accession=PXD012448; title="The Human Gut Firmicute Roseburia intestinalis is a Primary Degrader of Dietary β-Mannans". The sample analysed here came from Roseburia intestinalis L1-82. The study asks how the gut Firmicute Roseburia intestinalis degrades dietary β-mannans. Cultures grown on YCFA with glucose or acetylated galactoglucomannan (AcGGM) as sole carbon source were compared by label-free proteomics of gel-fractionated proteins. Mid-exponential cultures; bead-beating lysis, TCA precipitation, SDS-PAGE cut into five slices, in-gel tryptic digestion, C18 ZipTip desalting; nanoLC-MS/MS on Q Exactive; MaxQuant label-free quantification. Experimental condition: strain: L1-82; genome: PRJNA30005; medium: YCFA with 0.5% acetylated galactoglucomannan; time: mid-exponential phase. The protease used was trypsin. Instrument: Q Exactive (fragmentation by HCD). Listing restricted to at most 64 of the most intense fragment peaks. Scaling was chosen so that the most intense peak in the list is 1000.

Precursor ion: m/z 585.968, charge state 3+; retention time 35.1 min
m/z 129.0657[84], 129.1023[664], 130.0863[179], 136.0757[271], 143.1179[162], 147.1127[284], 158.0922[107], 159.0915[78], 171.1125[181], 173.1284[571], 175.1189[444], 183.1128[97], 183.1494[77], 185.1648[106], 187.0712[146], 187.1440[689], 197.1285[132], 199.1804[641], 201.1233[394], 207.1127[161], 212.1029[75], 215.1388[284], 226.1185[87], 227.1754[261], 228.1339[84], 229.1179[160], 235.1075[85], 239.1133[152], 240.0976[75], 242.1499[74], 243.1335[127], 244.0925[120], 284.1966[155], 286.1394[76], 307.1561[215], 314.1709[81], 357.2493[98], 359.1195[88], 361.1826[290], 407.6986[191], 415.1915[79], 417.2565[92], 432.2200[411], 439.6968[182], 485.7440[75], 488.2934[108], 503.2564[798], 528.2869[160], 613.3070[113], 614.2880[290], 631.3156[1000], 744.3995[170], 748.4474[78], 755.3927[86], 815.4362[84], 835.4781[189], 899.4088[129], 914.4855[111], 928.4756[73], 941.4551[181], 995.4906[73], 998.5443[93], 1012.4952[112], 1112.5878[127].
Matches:
* LIGIDQDADAIQAAGER | 99%
Monoisotopic mass: 1754.8799 Da
Share of listed intensity explained: 53%
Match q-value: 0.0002
Measured neutral mass: 1754.882 Da
Order not fixed by the main ion series: I4-D7, A8-D9, G15-E16
Fragment matches: internal AG (129.0657) | internal IG-CO (143.1179) | y1-NH3 (158.0922) | internal IG (171.1125) | y1 (175.1189) | internal DA (187.0712) | a2 (199.1804) | internal ID-CO (201.1233) | b2 (227.1754) | internal ID (229.1179) | internal IQ (242.1499) | internal DQ (244.0925) | b3 (284.1966) | internal GID (286.1394) | y6-H2O 2+ (307.1561) | internal DQD (359.1195) | y3 (361.1826) | y4-NH3 (415.1915) | y4 (432.2200) | y5 (503.2564) | y6-H2O (613.3070) | y6-NH3 (614.2880) | y6 (631.3156) | y7 (744.3995) | b7 (755.3927) | y8 (815.4362) | b9 (941.4551) | b10 (1012.4952)